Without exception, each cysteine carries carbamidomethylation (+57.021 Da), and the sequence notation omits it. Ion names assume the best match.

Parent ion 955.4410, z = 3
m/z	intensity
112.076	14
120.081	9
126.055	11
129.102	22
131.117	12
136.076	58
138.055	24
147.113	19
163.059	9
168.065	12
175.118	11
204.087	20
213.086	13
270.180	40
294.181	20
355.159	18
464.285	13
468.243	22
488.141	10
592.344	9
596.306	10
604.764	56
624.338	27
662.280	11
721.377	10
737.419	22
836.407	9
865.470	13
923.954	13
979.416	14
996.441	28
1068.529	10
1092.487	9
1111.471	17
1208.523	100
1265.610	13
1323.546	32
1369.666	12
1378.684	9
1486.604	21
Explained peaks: y1 +K = 147.113, y2 +F = 294.181, y4 +GL = 464.285, y5 +Q = 592.344, y6 +E = 721.377, y7 +D = 836.407, y8 +C = 996.441, y9 +D = 1111.471, y10 +P = 1208.523, y10++ = 604.764, y11 +D = 1323.546, y11++ = 662.280, y12 +Y = 1486.604, b2 +(+27.99)-IK = 270.180, b6 = 624.338, b7 +I = 737.419, b8 +Q = 865.470, b12 = 1265.610, b13 +L = 1378.684, y1-H2O = 129.102, y8-NH3 = 979.416, internal DP = 213.086, internal PEGA = 355.159, internal PEGAI = 468.243, internal DPDC = 488.141, internal PEGAIQ = 596.306, imm. F = 120.081, imm. Y = 136.076
Proposed sequence: (+27.99)-IKPEGAIQNNDGLYDPDCDEQGLFK
Confidence: 80%
Competing matches: IK(+27.99)PEGAIQNNDGLYDPDCDEQGLFK (prob. 5%)
Positional isomers that this scan does not fully resolve.
Source protein: Epithelial cell adhesion molecule (Epcam, Q99JW5) | Protein positions: 82-106 | Protein's organism: Mus musculus | Measured neutral mass: 2863.301 Da

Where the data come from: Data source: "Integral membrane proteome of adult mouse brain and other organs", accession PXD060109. Organism: Mus musculus. The sample: genotype: wild type; material: intestine; extract: integral membrane fraction (carbonate-extracted); time: adult. Proteins were proteolysed with trypsin.